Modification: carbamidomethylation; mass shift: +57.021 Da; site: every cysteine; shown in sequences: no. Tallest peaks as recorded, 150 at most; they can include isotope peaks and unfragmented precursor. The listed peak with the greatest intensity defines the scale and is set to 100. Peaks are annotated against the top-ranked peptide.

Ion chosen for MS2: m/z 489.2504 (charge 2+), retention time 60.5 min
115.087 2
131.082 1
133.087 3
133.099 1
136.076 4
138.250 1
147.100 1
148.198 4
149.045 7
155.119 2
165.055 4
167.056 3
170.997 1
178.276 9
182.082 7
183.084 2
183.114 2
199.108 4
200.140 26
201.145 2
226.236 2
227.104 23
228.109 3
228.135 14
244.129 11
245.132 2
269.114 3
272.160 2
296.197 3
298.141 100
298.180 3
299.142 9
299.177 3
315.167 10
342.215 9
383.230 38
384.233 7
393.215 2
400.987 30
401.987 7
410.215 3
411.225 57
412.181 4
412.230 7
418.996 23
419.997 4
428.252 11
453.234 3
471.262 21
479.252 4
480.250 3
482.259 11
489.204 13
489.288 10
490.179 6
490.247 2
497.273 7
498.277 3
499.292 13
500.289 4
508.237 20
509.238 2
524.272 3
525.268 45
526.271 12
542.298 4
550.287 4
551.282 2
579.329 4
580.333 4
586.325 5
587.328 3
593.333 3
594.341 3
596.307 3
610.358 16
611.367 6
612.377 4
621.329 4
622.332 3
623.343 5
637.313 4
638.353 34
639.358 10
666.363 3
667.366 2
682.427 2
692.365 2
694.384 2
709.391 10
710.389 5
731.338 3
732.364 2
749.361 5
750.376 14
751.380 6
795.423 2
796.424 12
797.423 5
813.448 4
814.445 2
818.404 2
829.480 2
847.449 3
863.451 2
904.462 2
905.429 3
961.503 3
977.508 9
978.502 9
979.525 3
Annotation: 136.076 [imm Y]; 182.082 [y1]; 183.084 [y1 iso1]; 200.140 [a2]; 201.145 [a2 iso1]; 228.135 [b2]; 269.114 [y2]; 272.160 [int IAS]; 298.141 [int PEA]; 299.142 [int PEA iso1]; 342.215 [c3]; 411.225 [int IPEA]; 412.230 [int IPEA iso1]; 453.234 [y4]; 471.262 [c4]; 482.259 [int PEAIA]; 497.273 [a5]; 498.277 [a5 iso1]; 508.237 [b5-17]; 509.238 [b5-17 iso1]; 524.272 [y5]; 525.268 [b5]; 526.271 [b5 iso1]; 542.298 [c5]; 610.358 [a6]; 621.329 [b6-17]; 622.332 [b6-17 iso1]; 638.353 [b6]; 639.358 [b6 iso1]; 692.365 [b7-17]; 709.391 [b7]; 710.389 [b7 iso1]; 732.364 [y7-18]; 750.376 [y7]; 751.380 [y7 iso1]; 796.424 [b8]; 797.423 [b8 iso1]; 813.448 [c8]; 814.445 [c8 iso1]; 863.451 [y8]
Matches:
#1 NIPEAIASY [very strong]
Calculated mass: 976.4866 Da
Mass error: -0.3 ppm
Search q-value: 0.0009
Organism: Homo sapiens
Residues the ladder does not order: none

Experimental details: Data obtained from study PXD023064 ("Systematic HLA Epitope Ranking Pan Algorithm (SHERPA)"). The sample comes from Homo sapiens. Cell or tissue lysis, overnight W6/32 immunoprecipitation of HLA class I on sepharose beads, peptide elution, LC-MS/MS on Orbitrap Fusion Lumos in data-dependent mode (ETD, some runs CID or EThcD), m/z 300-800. Digestion enzyme: none used. Fragmentation: EThcD; instrument: Orbitrap Fusion Lumos.